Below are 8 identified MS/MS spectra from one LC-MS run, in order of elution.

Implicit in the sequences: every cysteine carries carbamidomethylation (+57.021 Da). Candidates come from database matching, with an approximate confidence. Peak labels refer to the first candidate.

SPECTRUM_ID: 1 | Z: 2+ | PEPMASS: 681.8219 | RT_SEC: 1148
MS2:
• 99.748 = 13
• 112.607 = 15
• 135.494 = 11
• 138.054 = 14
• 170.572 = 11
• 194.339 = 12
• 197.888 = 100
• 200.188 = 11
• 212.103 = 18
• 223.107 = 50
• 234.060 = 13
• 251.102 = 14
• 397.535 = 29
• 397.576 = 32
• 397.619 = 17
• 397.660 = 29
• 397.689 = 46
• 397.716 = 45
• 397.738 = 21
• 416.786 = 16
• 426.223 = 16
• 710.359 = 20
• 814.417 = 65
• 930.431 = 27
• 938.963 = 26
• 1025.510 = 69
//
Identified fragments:
y9: 1025.510
y7: 814.417
a2: 223.107
y6-NH3: 710.359
y3: 426.223
b2: 251.102
Putative IDs:
* SYSPNSTTVHNR - 90%
Modifications: none | Theoretical neutral mass: 1361.6324 Da | Bonds covered: 4 of 11 | Protein match: Putative lim domain (A0A3Q0KQT0) | Taxon: Schistosoma mansoni

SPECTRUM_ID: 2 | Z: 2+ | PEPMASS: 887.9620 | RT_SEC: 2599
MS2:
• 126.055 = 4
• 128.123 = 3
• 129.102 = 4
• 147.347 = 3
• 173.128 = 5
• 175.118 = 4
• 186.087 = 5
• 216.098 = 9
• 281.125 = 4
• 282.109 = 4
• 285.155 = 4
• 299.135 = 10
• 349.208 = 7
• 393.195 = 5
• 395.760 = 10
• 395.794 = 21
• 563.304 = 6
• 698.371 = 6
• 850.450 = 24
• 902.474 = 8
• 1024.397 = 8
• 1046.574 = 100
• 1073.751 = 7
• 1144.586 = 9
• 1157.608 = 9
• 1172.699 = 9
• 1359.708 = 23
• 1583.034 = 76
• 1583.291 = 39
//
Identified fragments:
y10: 1046.574
y8: 850.450
y13: 1359.708
b3-H2O: 299.135
b2: 216.098
y11-NH3: 1157.608
y3: 349.208
y5: 563.304
int GQ: 186.087
int VGQ: 285.155
y1-H2O: 129.102
Putative IDs:
* QSTVGQQPVSSLVDTTK - 90%
Modifications: none | Theoretical neutral mass: 1773.9109 Da | Bonds covered: 6 of 16

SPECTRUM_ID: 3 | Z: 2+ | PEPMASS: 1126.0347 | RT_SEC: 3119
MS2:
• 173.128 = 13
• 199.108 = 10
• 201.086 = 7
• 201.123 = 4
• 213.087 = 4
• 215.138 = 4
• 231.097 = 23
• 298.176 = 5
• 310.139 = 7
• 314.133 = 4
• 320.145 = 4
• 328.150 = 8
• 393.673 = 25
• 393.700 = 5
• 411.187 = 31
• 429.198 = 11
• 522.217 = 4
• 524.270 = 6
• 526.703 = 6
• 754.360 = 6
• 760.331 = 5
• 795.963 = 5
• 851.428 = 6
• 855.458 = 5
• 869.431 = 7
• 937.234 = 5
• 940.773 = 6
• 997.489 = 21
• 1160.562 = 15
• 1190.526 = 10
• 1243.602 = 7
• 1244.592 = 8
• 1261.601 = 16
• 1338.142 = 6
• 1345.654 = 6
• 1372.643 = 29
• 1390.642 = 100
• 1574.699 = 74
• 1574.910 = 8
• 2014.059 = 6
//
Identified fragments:
b12: 1390.642
b12-H2O: 1372.643
int ET: 231.097
b9: 997.489
b11: 1261.601
b10: 1160.562
a2: 173.128
int TEPT: 429.198
int PT: 199.108
int TEP: 328.150
int TEP-H2O: 310.139
b8: 869.431
b11-H2O: 1243.602
y2-H2O: 201.086
b8-H2O: 851.428
int ET-H2O: 213.087
b2: 201.123
int TI: 215.138
y3: 320.145
int QYTE: 522.217
Putative IDs:
* TVSETITHQYTEPTETLTEA - 90%
Modifications: none | Theoretical neutral mass: 2250.0540 Da | Bonds covered: 7 of 19

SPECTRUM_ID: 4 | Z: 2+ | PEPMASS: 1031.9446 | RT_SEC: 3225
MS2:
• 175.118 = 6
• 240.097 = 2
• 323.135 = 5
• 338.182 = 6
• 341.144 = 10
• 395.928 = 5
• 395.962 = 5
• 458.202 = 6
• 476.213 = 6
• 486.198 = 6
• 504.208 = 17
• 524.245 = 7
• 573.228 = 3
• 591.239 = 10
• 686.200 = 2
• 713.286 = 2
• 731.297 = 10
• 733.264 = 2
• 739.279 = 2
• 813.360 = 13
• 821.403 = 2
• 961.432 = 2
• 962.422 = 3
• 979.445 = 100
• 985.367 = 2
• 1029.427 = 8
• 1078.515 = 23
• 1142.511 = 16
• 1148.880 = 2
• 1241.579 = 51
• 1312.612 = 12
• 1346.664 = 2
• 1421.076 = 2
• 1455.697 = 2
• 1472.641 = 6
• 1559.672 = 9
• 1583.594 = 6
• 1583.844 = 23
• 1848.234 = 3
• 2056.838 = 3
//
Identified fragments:
y8: 979.445
y10: 1241.579
y9: 1078.515
b4: 504.208
y11: 1312.612
b3: 341.144
b5: 591.239
y13: 1559.672
y4: 524.245
a4: 476.213
y1: 175.118
b4-H2O: 486.198
y12: 1472.641
y2: 338.182
b3-H2O: 323.135
y8-NH3: 962.422
b5-H2O: 573.228
b2: 240.097
y8-H2O: 961.432
b8: 985.367
b6-H2O: 733.264
Putative IDs:
* [-17.0265]-QQTYSCAYVPTQEGEYR - 99%
Modifications: cyclisation to pyroglutamate on the N-terminus | Theoretical neutral mass: 2061.8738 Da | Bonds covered: 11 of 16

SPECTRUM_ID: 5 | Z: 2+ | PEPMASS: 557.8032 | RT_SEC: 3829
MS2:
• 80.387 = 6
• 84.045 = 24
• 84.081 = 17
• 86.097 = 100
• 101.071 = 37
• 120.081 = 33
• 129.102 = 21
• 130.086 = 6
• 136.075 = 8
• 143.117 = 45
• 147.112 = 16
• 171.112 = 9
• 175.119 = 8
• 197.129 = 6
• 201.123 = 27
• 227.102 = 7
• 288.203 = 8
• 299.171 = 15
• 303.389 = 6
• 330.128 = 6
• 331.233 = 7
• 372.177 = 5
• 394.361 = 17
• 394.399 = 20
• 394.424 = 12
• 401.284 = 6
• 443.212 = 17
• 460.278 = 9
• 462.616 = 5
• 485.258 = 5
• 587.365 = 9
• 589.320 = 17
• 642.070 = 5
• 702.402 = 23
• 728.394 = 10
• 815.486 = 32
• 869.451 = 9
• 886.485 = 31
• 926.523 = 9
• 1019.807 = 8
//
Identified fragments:
imm. L/I: 86.097
y7: 886.485
a2: 201.123
y4: 587.365
y7-NH3: 869.451
y2: 288.203
y1: 175.119
y3: 401.284
Putative IDs:
* DLNNAWLLR - 99%
Modifications: none | Theoretical neutral mass: 1113.5931 Da | Bonds covered: 5 of 8 | Protein match: Ribosome biogenesis regulatory protein (A0A5K4F957) | Taxon: Schistosoma mansoni
Probable second peptide in the scan: GLQLLEEAIK [z=2] - y1 147.112, b2 171.112, b3 299.171, y3 331.233, y4 460.278, y5 589.320, y6 702.402, y7 815.486

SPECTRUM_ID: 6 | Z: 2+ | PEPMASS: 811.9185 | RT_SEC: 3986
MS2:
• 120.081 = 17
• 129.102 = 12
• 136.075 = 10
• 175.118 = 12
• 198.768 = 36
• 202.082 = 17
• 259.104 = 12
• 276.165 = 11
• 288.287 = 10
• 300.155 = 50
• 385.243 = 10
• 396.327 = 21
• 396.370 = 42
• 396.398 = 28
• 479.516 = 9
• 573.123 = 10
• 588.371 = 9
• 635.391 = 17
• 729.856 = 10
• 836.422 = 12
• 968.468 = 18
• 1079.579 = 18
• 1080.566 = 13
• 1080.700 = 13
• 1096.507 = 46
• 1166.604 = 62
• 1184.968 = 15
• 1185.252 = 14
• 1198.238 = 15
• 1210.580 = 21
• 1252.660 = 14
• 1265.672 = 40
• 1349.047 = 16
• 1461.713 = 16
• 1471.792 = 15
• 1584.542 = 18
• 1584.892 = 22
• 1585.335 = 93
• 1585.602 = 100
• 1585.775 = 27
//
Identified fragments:
y10: 1166.604
y11: 1265.672
y9: 1079.579
b2: 202.082
y5: 635.391
b3: 259.104
y1: 175.118
imm. Y: 136.075
Putative IDs:
* NSGVVSTDIDAILYR - 99%
Modifications: none | Theoretical neutral mass: 1621.8312 Da | Bonds covered: 7 of 14

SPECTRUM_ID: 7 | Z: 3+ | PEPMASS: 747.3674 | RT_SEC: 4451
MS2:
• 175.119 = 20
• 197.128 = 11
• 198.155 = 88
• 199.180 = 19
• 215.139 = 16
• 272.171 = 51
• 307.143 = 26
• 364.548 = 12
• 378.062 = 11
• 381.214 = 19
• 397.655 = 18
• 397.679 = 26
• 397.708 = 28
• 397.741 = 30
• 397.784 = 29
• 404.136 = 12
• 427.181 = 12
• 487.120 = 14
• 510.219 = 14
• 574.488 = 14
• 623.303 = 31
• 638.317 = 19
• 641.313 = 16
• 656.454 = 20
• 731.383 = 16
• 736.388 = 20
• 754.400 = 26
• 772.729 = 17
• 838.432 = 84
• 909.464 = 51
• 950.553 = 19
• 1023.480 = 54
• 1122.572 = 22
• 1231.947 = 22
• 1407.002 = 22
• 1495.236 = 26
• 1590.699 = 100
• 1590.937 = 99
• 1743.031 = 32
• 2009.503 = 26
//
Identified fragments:
y7: 838.432
y8: 909.464
b6-H2O: 623.303
b7: 754.400
b7-H2O: 736.388
y3: 381.214
y5: 638.317
b6: 641.313
int PEEA: 427.181
Putative IDs:
* IPEEATIYDGELASLEQFSK - 90%
Modifications: none | Theoretical neutral mass: 2239.0896 Da | Bonds covered: 6 of 19 | Protein match: Xaa-Pro dipeptidase (A0A3Q0KJ07) | Taxon: Schistosoma mansoni

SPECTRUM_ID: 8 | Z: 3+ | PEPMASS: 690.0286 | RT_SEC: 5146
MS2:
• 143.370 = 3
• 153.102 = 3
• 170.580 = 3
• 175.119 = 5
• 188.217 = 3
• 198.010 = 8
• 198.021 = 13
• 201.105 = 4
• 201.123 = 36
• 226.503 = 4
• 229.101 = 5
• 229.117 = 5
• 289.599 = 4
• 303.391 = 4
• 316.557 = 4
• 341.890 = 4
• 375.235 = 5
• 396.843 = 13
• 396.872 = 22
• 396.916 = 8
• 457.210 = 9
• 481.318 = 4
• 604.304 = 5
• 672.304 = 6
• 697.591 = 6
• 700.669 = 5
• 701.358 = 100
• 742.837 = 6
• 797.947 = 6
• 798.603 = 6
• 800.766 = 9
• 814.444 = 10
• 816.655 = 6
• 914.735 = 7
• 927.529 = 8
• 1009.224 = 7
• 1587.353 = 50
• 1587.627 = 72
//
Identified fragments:
y6: 701.358
a2: 201.123
y7: 814.444
int PMLD: 457.210
y8: 927.529
y1: 175.119
y3: 375.235
b2: 229.117
y5: 604.304
Putative IDs:
* DIQPMLDLNTLLPNDLSR - 90%
Modifications: none | Theoretical neutral mass: 2067.0670 Da | Bonds covered: 7 of 17 | Protein match: carbonic anhydrase (G4VP62) | Taxon: Schistosoma mansoni

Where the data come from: Organism: Schistosoma mansoni. Sample conditions: material: esophageal fragment of adult worm; time: adult, 45 days after mouse infection. The digestion used trypsin. MS used: Q Exactive HF.